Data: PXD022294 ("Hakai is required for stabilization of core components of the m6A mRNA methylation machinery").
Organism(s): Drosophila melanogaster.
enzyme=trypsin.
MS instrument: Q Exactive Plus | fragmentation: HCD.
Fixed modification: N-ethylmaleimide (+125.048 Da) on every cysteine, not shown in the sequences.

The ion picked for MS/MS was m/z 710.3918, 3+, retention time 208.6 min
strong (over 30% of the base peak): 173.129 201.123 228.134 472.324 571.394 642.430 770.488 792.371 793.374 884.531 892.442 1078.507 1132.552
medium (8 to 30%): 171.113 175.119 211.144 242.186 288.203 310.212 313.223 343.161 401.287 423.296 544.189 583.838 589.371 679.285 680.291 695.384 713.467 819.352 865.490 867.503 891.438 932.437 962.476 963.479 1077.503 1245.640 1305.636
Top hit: SLLKFPSDEDLNGAAVALLR
Probability correct: 0.99
Competing matches: n/a
Explained intensity: 60%; Cleavages seen: 12 of 19; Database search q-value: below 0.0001; Protein: procollagen-proline 4-dioxygenase (PH4alphaEFB, Q9VA69); Measured neutral mass: 2128.154 Da
Explained peaks: 173.129 = a2, 175.119 = y1, 201.123 = b2, 242.186 = internal-LK, 288.203 = y2, 343.161 = internal-DLN, 401.287 = y3, 472.324 = y4, 544.189 = internal-PSDED, 571.394 = y5, 589.371 = b5, 642.430 = y6, 713.467 = y7, 770.488 = y8, 867.503 = y9-NH3, 884.531 = y9, 1132.552 = b10, 1245.640 = b11
Probably co-isolated: LGGLDAVLFECR [z=2] - 171.113 = b2, 228.134 = b3, 679.285 = y4, 792.371 = y5, 891.438 = y6, 962.476 = y7, 1077.503 = y8